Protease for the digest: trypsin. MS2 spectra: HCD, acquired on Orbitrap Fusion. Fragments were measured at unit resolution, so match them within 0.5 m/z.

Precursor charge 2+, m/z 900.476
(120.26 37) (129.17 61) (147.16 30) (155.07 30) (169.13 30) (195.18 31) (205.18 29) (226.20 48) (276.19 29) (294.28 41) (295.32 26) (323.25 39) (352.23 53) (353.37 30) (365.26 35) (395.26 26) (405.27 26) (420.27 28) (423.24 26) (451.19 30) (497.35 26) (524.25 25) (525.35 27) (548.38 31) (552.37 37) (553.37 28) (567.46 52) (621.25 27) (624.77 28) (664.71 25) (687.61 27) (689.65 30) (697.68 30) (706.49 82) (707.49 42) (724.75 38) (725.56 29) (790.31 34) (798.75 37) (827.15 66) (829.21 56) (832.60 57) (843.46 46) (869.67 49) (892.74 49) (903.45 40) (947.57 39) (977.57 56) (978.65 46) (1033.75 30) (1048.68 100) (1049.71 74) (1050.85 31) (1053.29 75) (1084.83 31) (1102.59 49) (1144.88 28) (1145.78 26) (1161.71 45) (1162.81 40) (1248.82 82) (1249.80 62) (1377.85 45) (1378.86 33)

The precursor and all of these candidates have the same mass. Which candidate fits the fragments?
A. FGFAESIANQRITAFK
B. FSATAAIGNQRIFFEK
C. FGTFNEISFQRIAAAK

Option A: FGFAESIANQRITAFK.

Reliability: near certain
Peak labels: 147.16 -> y1 | 294.28 -> y2 | 365.26 -> y3 | 977.57 -> y8 | 1048.68 -> y9 | 1161.71 -> y10 | 1248.82 -> y11 | 624.77 -> y11^2 | 1377.85 -> y12 | 689.65 -> y12^2 | 798.75 -> y14^2 | 827.15 -> y15^2 | 205.18 -> b2 | 352.23 -> b3 | 423.24 -> b4 | 552.37 -> b5 | 129.17 -> y1-H2O | 276.19 -> y2-H2O | 405.27 -> b4-H2O | 621.25 -> b6-H2O | 395.26 -> a4 | 524.25 -> a5 | 1049.71 -> y9 iso1 | 1162.81 -> y10 iso1 | 1249.80 -> y11 iso1 | 1378.86 -> y12 iso1